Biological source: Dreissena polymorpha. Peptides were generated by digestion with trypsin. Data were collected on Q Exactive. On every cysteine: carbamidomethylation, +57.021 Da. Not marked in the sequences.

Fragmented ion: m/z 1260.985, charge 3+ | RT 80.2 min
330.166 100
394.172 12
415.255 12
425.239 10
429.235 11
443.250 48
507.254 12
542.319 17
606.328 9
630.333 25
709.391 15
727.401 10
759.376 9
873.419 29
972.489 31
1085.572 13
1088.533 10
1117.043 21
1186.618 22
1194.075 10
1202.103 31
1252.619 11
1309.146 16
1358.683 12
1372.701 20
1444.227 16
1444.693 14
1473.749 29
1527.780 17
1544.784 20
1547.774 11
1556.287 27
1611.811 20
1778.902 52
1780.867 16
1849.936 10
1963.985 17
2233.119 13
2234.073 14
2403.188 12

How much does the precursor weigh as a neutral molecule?
It comes to 3779.933 Da, via (m/z − 1.00728) × 3.

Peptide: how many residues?
It contains 37 residues.

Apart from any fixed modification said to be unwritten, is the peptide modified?
None to report.

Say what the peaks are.
630.333 y6, 759.376 y7 +E, 873.419 y8 +N, 972.489 y9 +V, 1085.572 y10 +I, 1186.618 y11 +T, 1372.701 y12 +W, 1473.749 y13 +T, 1544.784 y14 +A, 1778.902 y16 +PH, 1849.936 y17 +A, 1963.985 y18 +N, 1088.533 y20++ +PD, 1117.043 y21++ +G, 2403.188 y23 +GL, 1202.103 y23++, 1309.146 y25++ +VD, 1358.683 y26++ +V, 1527.780 y30++, 1556.287 y31++ +G, 330.166 b3 +SLE, 443.250 b4 +I, 542.319 b5 +V, 727.401 b7 +QG, 1547.774 y31-NH3++, 1611.811 y32-NH3++, 425.239 b4-H2O, 709.391 b7-H2O, 415.255 a4

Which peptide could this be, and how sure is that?
SLEIVQGPAGLVVDGLGPDNAPHATWTIVNEGGNQVR - high, 99%